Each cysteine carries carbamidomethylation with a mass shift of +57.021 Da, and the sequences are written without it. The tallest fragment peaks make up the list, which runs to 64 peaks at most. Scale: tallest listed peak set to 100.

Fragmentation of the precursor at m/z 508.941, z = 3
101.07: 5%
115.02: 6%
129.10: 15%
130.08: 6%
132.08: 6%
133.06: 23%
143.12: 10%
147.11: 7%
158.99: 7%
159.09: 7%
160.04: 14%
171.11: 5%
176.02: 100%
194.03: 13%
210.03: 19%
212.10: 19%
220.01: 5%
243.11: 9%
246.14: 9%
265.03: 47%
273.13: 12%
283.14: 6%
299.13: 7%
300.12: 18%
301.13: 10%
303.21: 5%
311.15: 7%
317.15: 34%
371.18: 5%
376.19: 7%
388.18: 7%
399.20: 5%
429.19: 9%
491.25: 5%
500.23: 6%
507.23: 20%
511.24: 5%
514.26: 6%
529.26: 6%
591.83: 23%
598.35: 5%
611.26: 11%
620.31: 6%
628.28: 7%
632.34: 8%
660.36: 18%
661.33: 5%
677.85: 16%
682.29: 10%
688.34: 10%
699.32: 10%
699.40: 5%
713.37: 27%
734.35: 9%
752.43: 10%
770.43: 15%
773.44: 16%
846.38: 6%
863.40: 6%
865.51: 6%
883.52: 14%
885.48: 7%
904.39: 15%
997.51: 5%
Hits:
1. VAGDPSIKKDGYFK, 90%
Theoretical neutral mass: 1523.7984 Da
Bonds covered: 6 of 13
Peak annotations: y13++ (713.37) | y10++ (591.83) | y12++ (677.85) | y1-H2O (129.10) | a2 (143.12) | y1 (147.11) | y7 (885.48) | y4 (514.26) | b2 (171.11)

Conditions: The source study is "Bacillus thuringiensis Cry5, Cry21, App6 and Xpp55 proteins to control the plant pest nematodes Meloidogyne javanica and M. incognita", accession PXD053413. This one is from Bacillus thuringiensis. Digested with trypsin. Spectrometer: TripleTOF 6600.